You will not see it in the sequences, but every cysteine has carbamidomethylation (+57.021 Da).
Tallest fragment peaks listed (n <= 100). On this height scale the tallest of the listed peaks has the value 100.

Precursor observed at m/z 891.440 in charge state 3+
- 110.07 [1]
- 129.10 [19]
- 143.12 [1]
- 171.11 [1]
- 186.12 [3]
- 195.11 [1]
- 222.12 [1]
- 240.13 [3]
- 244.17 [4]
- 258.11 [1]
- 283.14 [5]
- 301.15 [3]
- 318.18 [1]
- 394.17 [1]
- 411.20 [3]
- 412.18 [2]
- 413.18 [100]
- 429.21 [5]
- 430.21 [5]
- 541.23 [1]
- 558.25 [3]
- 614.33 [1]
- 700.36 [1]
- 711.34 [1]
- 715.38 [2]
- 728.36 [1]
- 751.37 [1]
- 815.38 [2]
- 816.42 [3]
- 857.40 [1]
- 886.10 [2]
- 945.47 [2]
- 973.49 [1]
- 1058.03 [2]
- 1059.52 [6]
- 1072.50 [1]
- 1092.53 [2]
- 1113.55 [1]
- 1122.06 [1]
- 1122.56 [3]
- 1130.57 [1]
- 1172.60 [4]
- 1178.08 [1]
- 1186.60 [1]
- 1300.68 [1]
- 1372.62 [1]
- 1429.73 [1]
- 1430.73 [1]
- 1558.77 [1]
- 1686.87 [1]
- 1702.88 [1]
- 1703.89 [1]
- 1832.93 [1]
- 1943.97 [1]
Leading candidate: unidentified

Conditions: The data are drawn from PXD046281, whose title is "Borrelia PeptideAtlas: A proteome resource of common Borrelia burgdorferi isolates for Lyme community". The sample is from Borreliella burgdorferi. Experimental condition: run type: fraction series; strain: B31-5A4; extract: total proteome, high pH reversed-phase fractionation; fraction: fraction 11.